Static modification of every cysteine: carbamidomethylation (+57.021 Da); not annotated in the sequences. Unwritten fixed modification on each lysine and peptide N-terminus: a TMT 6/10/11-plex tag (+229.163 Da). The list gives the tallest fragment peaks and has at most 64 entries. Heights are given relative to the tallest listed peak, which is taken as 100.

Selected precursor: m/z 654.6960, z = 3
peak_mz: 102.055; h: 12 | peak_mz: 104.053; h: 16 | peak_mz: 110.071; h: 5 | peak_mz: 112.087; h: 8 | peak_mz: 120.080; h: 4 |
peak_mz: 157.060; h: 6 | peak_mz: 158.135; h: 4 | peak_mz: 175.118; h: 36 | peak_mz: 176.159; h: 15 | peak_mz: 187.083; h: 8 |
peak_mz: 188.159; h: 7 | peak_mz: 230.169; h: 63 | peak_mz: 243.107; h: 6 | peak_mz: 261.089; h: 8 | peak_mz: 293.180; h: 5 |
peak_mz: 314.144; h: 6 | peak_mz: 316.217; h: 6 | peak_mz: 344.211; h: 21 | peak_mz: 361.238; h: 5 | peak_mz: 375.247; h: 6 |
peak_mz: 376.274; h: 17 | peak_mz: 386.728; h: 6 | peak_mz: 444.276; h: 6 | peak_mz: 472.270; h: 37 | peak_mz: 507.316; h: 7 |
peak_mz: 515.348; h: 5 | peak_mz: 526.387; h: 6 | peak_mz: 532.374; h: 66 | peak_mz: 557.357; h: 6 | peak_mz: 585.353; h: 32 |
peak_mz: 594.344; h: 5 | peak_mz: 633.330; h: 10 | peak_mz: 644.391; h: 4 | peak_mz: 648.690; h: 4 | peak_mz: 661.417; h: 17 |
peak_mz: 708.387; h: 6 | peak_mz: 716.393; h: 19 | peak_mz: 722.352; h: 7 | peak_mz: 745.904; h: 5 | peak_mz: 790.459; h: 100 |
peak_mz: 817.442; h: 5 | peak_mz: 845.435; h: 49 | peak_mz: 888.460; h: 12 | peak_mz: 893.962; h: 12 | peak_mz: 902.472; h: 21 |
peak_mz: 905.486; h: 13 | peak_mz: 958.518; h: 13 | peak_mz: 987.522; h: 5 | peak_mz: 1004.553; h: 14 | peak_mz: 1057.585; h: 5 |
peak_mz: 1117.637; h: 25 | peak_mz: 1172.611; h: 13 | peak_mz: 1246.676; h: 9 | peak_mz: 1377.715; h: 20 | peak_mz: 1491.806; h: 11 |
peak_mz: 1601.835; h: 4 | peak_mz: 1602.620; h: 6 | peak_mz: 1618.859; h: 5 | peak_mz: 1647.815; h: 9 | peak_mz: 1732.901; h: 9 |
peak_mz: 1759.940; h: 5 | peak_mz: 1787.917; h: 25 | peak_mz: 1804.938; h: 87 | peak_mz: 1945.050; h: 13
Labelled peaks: y1 175.118 | y2 532.374 | y3 661.417 | y4 790.459 | y5 905.486 | y6 1004.553 | y7 1117.637 | y8 1246.676 | y9 1377.715 | y10++ 745.904 | y11 1618.859 | b1 344.211 | b2 472.270 | b3 585.353 | b4 716.393 | b5 845.435 | b6 958.518 | b7 1057.585 | b8 1172.611 | y2-NH3 515.348 | y3-NH3 644.391 | y4-H2O++ 386.728 | y5-NH3 888.460 | y6-NH3 987.522 | y11-NH3 1601.835 | a1 316.217 | a2 444.276 | a3 557.357 | a5 817.442 | prec-H2O+++ 648.690 | int(ME) 261.089 | imm(E) 102.055 | imm(M) 104.053 | imm(R-NH3) 112.087 | cleaved tag 230.169
Leading candidate: NQIMEIVDEEKR
Confidence in the match: 99%
Next best: none found
Matched intensity: 67% | Source protein: FACT complex subunit (NEMVEDRAFT_v1g247576, A7SV15) | Residues: 209-220 | Taxon: Nematostella vectensis | Order not fixed by the main ion series: none

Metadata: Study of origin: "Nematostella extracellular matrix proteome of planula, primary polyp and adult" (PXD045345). Organism: Nematostella vectensis. Conditions of this sample: material: decellularized mesoglea (extracellular matrix). Cleavage enzyme: trypsin. Mass spectrometer: Q Exactive.